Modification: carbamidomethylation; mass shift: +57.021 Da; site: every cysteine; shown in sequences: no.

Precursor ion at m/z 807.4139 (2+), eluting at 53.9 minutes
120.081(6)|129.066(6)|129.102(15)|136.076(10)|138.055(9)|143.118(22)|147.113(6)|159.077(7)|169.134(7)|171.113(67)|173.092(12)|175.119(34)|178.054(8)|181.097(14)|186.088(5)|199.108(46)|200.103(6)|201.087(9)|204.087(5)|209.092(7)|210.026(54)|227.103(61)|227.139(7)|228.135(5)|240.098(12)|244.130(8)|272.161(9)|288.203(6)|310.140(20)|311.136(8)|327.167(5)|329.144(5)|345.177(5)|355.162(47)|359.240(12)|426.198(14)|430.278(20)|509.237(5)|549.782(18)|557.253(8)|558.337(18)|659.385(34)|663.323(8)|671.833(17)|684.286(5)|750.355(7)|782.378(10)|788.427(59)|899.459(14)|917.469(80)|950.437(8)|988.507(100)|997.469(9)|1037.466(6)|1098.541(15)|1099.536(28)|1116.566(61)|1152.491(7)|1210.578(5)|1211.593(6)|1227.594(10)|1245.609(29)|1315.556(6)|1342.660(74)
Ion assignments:
- 988.507: y9
- 917.469: y8
- 1342.660: y12
- 171.113: b2
- 1116.566: y10
- 227.103: internal PE
- 788.427: y7
- 355.162: internal PEQ
- 199.108: internal TP
- 175.119: y1
- 659.385: y6
- 1245.609: y11
- 1099.536: y10-NH3
- 143.118: a2
- 430.278: y4
- 558.337: y5
- 549.782: y10-H2O^2+
- 671.833: y12^2+
- 426.198: internal PEQA
- 899.459: y8-H2O
- 181.097: internal TP-H2O
- 173.092: internal AT
- 359.240: y3
- 1227.594: y11-H2O
- 201.087: internal AE
- 272.161: b3
- 663.323: y12-NH3^2+
- 311.136: internal EQA-H2O
- 209.092: internal PE-H2O
- 288.203: y2
- 200.103: internal QA
- 684.286: internal PEQAEE
- 329.144: internal EQA
Peptide matches: {"VATPEQAEETQAAIR": "99%"}
Precursor error: +4.7 ppm; Intensity explained: 77%; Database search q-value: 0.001; Observed mass: 1612.813 Da; Stretches of unproven order: V1-A2

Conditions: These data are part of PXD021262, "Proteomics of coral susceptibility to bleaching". Protein digestion was performed with trypsin. Tandem mass spectra were obtained on Q Exactive by means of HCD fragmentation.